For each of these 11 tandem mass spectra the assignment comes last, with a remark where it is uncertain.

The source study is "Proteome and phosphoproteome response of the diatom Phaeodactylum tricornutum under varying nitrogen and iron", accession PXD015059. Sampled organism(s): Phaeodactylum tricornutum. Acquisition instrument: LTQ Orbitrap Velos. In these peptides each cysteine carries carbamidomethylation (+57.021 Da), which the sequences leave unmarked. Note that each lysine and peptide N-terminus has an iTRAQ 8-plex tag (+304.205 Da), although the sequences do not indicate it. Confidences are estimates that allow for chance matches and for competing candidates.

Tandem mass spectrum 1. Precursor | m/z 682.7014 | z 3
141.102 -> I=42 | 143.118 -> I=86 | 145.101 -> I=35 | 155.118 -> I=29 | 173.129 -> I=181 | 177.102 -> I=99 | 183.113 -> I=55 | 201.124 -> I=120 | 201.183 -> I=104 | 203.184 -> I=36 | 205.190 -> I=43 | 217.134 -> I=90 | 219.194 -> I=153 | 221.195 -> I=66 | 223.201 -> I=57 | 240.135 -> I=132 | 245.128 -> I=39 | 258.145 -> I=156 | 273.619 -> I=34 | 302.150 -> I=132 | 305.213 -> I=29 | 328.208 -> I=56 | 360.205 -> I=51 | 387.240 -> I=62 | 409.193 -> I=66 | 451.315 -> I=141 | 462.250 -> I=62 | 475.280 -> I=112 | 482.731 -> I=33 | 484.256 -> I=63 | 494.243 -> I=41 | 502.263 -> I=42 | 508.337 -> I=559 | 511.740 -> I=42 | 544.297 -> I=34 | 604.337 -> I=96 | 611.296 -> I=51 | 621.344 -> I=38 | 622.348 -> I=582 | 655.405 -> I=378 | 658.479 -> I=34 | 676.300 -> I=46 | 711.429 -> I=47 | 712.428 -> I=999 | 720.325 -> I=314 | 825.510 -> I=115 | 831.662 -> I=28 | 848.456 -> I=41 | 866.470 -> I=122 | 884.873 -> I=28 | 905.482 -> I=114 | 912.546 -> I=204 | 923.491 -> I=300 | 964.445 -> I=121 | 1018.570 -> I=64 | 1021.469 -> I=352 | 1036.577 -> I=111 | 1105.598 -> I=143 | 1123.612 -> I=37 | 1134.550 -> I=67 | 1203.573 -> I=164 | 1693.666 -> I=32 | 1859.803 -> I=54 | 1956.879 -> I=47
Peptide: ST[+79.9663]FPFGISLGFGK
Conf.: about even
Lower-ranked matches: S[+79.9663]TFPFGISLGFGK (about even)
Localization is not certain.
Measured neutral mass: 2045.082 Da
Assigned peaks, taking the likeliest candidate: 451.315 y1 +K, 508.337 y2 +G, 655.405 y3 +F, 328.208 y3^2, 712.428 y4 +G, 825.510 y5 +L, 912.546 y6 +S, 720.325 b3 +ST[+79.9663]F, 964.445 b5 +PF, 1021.469 b6 +G, 1134.550 b7 +I, 475.280 b2-98, 622.348 b3-98, 866.470 b5-98, 923.491 b6-98, 1036.577 b7-98, 1123.612 b8-98, 1203.573 b8-18, 173.129 int(IS-28), 183.113 int(IS-18), 201.124 int(IS), 217.134 int(FP-28), 240.135 int(GIS-18), 245.128 int(FP), 258.145 int(GIS), 302.150 int(PFG), 502.263 int(PFGIS), 305.213 whole tag

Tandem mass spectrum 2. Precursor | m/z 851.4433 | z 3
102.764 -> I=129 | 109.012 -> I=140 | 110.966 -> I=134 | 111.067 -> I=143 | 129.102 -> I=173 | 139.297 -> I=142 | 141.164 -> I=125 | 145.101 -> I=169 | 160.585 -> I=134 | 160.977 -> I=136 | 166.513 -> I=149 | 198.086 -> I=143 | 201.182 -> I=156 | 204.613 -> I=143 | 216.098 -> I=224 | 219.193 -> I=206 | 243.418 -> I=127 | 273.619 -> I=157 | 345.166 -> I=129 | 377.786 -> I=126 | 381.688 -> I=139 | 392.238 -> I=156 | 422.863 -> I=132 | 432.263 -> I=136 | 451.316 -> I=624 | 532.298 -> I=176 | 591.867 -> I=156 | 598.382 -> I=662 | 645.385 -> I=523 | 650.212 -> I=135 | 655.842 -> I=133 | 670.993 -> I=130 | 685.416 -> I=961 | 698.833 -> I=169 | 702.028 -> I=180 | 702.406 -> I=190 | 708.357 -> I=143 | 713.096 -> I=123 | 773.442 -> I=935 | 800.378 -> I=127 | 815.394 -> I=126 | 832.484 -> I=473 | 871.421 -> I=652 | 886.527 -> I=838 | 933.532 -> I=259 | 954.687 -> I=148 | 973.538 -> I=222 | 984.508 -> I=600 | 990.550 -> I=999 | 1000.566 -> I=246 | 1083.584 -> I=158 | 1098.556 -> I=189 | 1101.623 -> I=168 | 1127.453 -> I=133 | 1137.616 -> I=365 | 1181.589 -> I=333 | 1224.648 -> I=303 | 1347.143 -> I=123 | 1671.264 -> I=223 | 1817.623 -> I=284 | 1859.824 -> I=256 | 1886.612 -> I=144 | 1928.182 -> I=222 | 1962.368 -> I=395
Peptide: SAS[+79.9663]IGALGGTQSFGTFSFK picked at isotope +1
Conf.: almost certain
Bond coverage: 13 of 18 | Measured neutral mass: 2551.308 Da (M+1 peak)
Assigned peaks: 451.316 y1 +K, 598.382 y2 +F, 685.416 y3 +S, 832.484 y4 +F, 933.532 y5 +T, 990.550 y6 +G, 1137.616 y7 +F, 1224.648 y8 +S, 392.238 b1 +S, 800.378 b5, 871.421 b6 +A, 984.508 b7 +L, 1098.556 b9 +GG, 973.538 y6-17, 532.298 b3-98, 645.385 b4-98, 702.406 b5-98, 773.442 b6-98, 886.527 b7-98, 1000.566 b9-98, 1101.623 b10-98, 1181.589 b10-18, 198.086 int(QS-18), 216.098 int(QS)

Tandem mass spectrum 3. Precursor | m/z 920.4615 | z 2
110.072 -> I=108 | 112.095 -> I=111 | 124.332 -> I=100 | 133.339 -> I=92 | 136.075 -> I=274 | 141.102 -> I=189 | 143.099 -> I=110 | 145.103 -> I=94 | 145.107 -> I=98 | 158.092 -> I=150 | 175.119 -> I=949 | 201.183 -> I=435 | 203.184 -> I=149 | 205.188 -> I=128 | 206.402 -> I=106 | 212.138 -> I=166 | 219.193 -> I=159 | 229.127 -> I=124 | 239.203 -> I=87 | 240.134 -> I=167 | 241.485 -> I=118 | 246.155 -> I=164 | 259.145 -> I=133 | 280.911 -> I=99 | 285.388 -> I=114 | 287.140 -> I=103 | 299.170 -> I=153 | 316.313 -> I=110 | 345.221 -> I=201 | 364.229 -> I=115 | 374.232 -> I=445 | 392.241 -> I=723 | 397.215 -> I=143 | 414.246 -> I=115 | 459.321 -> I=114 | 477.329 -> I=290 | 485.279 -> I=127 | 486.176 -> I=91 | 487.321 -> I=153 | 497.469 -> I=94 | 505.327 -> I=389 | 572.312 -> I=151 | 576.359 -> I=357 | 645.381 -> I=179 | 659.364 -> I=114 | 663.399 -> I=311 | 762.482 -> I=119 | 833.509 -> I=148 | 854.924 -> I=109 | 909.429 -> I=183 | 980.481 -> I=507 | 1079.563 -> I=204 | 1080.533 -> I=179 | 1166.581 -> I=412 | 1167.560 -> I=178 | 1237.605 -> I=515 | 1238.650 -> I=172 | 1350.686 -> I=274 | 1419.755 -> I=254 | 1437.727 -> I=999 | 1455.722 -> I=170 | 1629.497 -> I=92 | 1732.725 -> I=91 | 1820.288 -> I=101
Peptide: SLASVASYSSAS[+79.9663]VAR
Conf.: highly likely
Bond coverage: 9 of 14 | Measured neutral mass: 1838.908 Da
Assigned peaks: 175.119 y1 +R, 246.155 y2 +A, 345.221 y3 +V, 392.241 b1 +S, 505.327 b2 +L, 576.359 b3 +A, 663.399 b4 +S, 762.482 b5 +V, 833.509 b6 +A, 158.092 y1-17, 229.127 y2-17, 414.246 y4-98, 485.279 y5-98, 572.312 y6-98, 659.364 y7-98, 909.429 y9-98, 980.481 y10-98, 1079.563 y11-98, 1166.581 y12-98, 1237.605 y13-98, 1350.686 y14-98, 487.321 b2-18, 645.381 b4-18, 477.329 a2, 136.075 immonium Y

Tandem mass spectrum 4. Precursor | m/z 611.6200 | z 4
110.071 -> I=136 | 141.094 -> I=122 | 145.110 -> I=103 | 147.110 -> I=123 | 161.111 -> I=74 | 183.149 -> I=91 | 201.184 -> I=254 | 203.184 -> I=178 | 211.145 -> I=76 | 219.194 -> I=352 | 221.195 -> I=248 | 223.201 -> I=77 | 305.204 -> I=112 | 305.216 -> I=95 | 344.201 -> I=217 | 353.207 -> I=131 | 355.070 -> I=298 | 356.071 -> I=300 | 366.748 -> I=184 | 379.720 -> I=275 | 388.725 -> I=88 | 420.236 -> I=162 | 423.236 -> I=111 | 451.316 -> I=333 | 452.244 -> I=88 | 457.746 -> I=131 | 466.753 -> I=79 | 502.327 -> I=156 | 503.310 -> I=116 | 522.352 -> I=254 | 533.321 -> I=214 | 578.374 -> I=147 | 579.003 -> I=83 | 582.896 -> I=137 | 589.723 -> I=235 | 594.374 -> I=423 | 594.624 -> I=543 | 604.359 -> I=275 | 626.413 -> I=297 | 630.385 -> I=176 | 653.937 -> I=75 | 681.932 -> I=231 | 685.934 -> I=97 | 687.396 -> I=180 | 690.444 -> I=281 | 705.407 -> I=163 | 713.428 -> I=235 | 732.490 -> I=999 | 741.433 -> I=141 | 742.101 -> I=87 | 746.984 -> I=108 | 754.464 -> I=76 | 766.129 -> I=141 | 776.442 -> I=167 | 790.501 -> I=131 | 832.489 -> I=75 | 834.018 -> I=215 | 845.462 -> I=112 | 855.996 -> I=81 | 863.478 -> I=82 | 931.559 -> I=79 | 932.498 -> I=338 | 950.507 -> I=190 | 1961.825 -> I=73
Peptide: DIATASSIQSKPLAK picked at isotope +1
Conf.: almost certain
Bond coverage: 13 of 14 | Measured neutral mass: 2442.451 Da (M+1 peak)
Assigned peaks: 451.316 y1 +K, 522.352 y2 +A, 732.490 y4 +PL, 366.748 y4^2, 582.896 y5^2 +K, 626.413 y6^2 +S, 690.444 y7^2 +Q, 746.984 y8^2 +I, 790.501 y9^2 +S, 834.018 y10^2 +S, 420.236 b1 +D, 533.321 b2 +I, 604.359 b3 +A, 705.407 b4 +T, 776.442 b5 +A, 863.478 b6 +S, 950.507 b7 +S, 855.996 b11^2, 681.932 y7-17^2, 687.396 b4-18, 845.462 b6-18, 932.498 b7-18, 183.149 int(PL-28), 211.145 int(PL), 305.216 whole tag

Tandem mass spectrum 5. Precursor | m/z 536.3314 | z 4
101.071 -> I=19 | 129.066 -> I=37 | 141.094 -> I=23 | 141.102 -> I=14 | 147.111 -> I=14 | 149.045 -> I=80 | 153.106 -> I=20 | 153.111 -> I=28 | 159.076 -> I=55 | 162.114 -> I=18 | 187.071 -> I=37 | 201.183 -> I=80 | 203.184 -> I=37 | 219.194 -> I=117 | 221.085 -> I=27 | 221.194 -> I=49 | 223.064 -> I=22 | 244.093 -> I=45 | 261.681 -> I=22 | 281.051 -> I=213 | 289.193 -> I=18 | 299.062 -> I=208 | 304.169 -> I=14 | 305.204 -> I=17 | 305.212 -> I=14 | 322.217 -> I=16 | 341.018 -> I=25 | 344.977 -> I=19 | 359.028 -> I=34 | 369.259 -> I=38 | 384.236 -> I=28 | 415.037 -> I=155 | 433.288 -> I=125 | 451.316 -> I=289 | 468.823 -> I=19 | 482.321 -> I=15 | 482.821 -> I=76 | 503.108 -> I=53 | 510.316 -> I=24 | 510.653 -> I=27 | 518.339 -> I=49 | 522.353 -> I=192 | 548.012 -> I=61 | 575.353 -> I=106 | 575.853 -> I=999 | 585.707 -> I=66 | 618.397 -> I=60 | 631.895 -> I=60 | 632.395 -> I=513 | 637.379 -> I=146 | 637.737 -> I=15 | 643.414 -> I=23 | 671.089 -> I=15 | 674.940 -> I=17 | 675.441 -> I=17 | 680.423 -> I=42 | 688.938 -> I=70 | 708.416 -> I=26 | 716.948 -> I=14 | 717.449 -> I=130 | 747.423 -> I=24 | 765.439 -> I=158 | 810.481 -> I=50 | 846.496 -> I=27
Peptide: KQVADLIGADAK picked at isotope +1
Conf.: almost certain
Bond coverage: 11 of 11 | Measured neutral mass: 2141.296 Da (M+1 peak)
Assigned peaks: 451.316 y1 +K, 522.353 y2 +A, 261.681 y2^2, 637.379 y3 +D, 708.416 y4 +A, 765.439 y5 +G, 369.259 b1^2 +K, 433.288 b2^2 +Q, 482.821 b3^2 +V, 518.339 b4^2 +A, 575.853 b5^2 +D, 632.395 b6^2 +L, 688.938 b7^2 +I, 717.449 b8^2 +G, 810.481 b10^2 +AD, 747.423 y5-18, 680.423 b7-17^2, 129.066 int(GA), 159.076 int(AD-28), 187.071 int(AD), 244.093 int(GAD), 101.071 immonium Q, 305.212 whole tag

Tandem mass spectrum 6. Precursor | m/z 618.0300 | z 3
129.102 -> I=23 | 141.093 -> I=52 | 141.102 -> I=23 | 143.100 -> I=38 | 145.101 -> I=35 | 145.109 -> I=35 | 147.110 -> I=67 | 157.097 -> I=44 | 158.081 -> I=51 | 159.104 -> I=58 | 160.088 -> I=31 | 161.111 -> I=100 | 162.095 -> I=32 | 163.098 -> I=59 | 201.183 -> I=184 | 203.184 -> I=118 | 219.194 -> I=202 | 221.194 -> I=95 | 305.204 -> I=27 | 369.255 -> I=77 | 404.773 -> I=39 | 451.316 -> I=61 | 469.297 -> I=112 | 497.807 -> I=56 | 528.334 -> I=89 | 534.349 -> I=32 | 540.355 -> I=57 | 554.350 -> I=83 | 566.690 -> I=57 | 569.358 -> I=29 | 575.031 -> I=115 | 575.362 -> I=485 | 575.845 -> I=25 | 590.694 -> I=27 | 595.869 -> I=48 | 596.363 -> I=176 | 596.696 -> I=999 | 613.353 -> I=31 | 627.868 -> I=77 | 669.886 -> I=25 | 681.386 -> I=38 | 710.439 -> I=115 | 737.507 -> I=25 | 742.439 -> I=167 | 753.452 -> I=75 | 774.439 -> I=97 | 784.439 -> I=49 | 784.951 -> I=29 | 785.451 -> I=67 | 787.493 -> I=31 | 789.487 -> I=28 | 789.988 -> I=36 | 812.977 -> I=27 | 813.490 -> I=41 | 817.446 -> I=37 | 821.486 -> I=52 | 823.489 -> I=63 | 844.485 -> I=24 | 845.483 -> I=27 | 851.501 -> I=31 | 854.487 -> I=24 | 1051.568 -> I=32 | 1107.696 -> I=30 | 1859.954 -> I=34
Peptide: unknown
Measured neutral mass: 1851.068 Da

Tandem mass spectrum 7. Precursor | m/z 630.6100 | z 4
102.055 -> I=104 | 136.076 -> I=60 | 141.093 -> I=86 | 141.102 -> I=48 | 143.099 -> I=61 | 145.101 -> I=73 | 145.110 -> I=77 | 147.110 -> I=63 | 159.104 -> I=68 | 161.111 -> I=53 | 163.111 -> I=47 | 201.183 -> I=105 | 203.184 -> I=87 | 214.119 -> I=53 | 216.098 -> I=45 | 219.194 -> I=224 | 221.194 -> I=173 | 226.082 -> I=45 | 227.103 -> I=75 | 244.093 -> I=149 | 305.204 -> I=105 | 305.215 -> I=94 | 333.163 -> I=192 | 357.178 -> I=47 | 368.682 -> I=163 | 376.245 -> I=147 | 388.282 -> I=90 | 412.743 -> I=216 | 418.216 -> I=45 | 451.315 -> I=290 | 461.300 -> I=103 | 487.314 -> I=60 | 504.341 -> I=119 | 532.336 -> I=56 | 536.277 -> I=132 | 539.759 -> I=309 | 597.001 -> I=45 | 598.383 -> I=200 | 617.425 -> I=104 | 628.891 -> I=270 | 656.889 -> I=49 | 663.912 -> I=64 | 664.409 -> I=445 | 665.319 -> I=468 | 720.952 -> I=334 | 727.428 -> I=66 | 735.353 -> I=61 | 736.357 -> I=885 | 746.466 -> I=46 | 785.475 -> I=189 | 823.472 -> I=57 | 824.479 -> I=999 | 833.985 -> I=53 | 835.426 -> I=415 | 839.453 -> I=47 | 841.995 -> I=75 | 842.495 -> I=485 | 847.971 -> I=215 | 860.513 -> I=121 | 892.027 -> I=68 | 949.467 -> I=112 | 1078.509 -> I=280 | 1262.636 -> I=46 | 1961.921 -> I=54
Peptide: ACEAVNELAKPEFK picked at isotope +1
Conf.: almost certain
Bond coverage: 13 of 13 | Measured neutral mass: 2518.411 Da (M+1 peak)
Assigned peaks: 451.315 y1 +K, 598.383 y2 +F, 727.428 y3 +E, 824.479 y4 +P, 412.743 y4^2, 628.891 y5^2 +K, 664.409 y6^2 +A, 720.952 y7^2 +L, 785.475 y8^2 +E, 842.495 y9^2 +N, 892.027 y10^2 +V, 376.245 b1 +A, 536.277 b2 +C, 665.319 b3 +E, 736.357 b4 +A, 835.426 b5 +V, 949.467 b6 +N, 1078.509 b7 +E, 1262.636 b9 +LA, 847.971 b10^2 +K, 833.985 y9-17^2, 839.453 b10-17^2, 214.119 int(VN), 216.098 int(NE-28), 226.082 int(NE-18), 227.103 int(PE), 244.093 int(NE), 357.178 int(NEL), 504.341 int(AK), 617.425 int(LAK), 746.466 int(ELAK), 102.055 immonium E, 305.215 whole tag

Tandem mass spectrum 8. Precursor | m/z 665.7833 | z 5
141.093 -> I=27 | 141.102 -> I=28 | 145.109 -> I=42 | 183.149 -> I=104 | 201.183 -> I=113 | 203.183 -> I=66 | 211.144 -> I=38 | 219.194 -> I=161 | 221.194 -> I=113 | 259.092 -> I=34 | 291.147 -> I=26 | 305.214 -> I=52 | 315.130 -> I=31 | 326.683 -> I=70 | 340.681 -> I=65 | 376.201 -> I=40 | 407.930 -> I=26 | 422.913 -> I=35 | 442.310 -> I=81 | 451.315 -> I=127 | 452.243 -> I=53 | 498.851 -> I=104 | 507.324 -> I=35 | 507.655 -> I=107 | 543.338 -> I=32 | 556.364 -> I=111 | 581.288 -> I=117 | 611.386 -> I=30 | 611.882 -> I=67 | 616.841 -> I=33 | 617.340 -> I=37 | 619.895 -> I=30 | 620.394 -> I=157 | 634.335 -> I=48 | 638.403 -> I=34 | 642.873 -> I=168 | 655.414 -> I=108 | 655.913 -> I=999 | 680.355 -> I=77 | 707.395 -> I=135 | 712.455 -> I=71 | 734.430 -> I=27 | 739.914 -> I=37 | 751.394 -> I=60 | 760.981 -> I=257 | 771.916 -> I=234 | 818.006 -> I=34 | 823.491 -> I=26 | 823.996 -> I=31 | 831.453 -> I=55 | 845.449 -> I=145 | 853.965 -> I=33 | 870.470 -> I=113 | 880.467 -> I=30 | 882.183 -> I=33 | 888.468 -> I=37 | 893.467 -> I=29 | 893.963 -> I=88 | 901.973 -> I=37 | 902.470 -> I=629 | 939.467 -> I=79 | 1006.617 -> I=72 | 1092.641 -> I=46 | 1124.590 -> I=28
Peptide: M[+15.9949]EVATKEEFNPIAQDIKK picked at isotope +1
Conf.: almost certain
Bond coverage: 16 of 17 | Measured neutral mass: 3323.880 Da (M+1 peak)
Assigned peaks: 451.315 y1 +K, 442.310 y2^2 +K, 498.851 y3^2 +I, 556.364 y4^2 +D, 620.394 y5^2 +Q, 655.913 y6^2 +A, 712.455 y7^2 +I, 760.981 y8^2 +P, 507.655 y8^3, 818.006 y9^2 +N, 882.183 y15^3, 452.243 b1 +M[+15.9949], 581.288 b2 +E, 680.355 b3 +V, 751.394 b4 +A, 642.873 b6^2 +TK, 707.395 b7^2 +E, 771.916 b8^2 +E, 845.449 b9^2 +F, 902.470 b10^2 +N, 611.386 y5-18^2, 611.882 y5-17^2, 893.467 b10-18^2, 893.963 b10-17^2, 183.149 int(PI-28), 211.144 int(PI), 259.092 int(EE), 315.130 int(AQD), 734.430 int(ATKE), 305.214 whole tag

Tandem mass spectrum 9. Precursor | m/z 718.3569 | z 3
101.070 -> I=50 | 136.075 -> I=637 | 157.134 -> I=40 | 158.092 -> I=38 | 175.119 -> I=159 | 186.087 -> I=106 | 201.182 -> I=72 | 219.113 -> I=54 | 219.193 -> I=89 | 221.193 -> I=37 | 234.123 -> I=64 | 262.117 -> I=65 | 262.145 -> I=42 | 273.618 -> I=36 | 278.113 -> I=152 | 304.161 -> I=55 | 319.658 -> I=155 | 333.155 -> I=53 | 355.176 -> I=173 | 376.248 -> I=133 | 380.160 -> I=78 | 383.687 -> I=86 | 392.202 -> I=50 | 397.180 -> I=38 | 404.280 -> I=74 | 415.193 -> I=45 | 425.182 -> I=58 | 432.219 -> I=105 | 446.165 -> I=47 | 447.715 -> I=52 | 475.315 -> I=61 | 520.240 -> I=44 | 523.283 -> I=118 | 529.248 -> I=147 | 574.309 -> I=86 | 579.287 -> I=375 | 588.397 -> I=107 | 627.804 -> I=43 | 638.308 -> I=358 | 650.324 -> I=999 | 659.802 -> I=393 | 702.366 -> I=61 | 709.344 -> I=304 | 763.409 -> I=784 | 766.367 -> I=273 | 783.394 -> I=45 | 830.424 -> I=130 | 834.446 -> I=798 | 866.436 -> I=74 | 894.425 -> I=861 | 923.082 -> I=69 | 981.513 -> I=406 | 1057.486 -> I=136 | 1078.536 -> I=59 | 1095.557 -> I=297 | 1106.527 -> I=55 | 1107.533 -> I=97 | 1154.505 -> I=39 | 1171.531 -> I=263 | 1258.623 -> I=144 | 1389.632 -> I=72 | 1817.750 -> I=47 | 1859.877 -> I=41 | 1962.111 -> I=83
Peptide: AM[+15.9949]DAGQYNFAIAFQER picked at isotope +1
Conf.: almost certain
Bond coverage: 15 of 15 | Measured neutral mass: 2152.049 Da (M+1 peak)
Assigned peaks: 175.119 y1 +R, 304.161 y2 +E, 432.219 y3 +Q, 579.287 y4 +F, 650.324 y5 +A, 763.409 y6 +I, 834.446 y7 +A, 981.513 y8 +F, 1095.557 y9 +N, 1258.623 y10 +Y, 376.248 b1 +A, 523.283 b2 +M[+15.9949], 638.308 b3 +D, 709.344 b4 +A, 766.367 b5 +G, 894.425 b6 +Q, 1057.486 b7 +Y, 1171.531 b8 +N, 1389.632 b10 +FA, 158.092 y1-17, 415.193 y3-17, 1078.536 y9-17, 574.309 b3-64, 702.366 b5-64, 830.424 b6-64, 1107.533 b8-64, 1154.505 b8-17, 866.436 a6, 186.087 int(GQ), 219.113 int(FA), 234.123 int(NF-28), 262.117 int(NF), 278.113 int(YN), 333.155 int(NFA), 425.182 int(YNF), 101.070 immonium Q, 136.075 immonium Y

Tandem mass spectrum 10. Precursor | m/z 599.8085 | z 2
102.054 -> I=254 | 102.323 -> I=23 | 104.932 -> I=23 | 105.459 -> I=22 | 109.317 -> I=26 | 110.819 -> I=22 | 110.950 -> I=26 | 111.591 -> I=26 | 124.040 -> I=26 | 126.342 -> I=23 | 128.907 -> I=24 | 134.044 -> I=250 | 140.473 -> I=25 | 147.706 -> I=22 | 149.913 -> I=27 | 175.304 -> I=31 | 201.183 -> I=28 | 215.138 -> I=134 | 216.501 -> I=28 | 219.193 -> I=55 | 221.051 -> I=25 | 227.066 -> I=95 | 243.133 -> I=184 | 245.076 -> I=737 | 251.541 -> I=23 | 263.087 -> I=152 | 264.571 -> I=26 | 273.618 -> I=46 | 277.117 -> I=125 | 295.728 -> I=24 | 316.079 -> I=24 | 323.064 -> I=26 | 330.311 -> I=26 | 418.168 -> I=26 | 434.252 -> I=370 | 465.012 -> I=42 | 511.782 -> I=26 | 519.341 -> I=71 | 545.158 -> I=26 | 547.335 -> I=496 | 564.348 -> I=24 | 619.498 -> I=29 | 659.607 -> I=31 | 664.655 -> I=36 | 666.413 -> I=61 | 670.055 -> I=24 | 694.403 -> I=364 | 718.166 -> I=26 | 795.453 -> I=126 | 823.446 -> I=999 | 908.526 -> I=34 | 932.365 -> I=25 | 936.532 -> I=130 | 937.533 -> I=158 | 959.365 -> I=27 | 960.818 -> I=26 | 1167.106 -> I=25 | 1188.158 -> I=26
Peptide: not identified
Measured neutral mass: 1197.602 Da

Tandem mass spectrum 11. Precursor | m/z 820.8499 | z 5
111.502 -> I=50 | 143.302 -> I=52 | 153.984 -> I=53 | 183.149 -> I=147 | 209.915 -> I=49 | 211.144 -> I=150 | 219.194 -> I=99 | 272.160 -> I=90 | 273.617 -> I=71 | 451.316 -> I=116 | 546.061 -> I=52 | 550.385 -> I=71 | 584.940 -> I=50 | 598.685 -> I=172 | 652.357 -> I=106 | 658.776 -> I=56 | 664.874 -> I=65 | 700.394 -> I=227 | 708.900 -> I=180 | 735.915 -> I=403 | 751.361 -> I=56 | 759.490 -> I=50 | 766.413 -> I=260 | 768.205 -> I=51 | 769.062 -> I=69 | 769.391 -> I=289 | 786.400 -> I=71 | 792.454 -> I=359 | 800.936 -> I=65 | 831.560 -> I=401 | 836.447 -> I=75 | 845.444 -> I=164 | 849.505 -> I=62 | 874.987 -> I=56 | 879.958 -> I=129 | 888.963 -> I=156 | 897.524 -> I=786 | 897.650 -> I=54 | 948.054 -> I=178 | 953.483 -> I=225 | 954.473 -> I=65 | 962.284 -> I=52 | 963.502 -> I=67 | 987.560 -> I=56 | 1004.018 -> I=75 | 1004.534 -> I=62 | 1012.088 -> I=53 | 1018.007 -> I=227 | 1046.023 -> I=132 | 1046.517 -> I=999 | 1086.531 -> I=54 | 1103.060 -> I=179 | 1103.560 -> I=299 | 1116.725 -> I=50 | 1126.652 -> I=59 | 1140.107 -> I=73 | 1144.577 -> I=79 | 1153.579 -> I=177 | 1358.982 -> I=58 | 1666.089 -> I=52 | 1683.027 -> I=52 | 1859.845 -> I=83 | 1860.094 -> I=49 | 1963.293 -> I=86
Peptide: NSDKSYIDSASEEGITPLIAASSEGHPAIVK picked at isotope +1
Conf.: almost certain
Bond coverage: 17 of 30 | Measured neutral mass: 4099.213 Da (M+1 peak)
Assigned peaks: 451.316 y1 +K, 550.385 y2 +V, 831.560 y5 +PAI, 664.874 y10^2, 700.394 y11^2 +A, 735.915 y12^2 +A, 792.454 y13^2 +I, 897.524 y15^2 +PL, 598.685 y15^3, 948.054 y16^2 +T, 652.357 b6^2, 708.900 b7^2 +I, 766.413 b8^2 +D, 845.444 b10^2 +SA, 888.963 b11^2 +S, 953.483 b12^2 +E, 1018.007 b13^2 +E, 1046.517 b14^2 +G, 1103.060 b15^2 +I, 1153.579 b16^2 +T, 836.447 b10-18^2, 879.958 b11-18^2, 1144.577 b16-18^2, 183.149 int(PL-28), 211.144 int(PL), 272.160 int(GIT), 1103.560 b15^2+i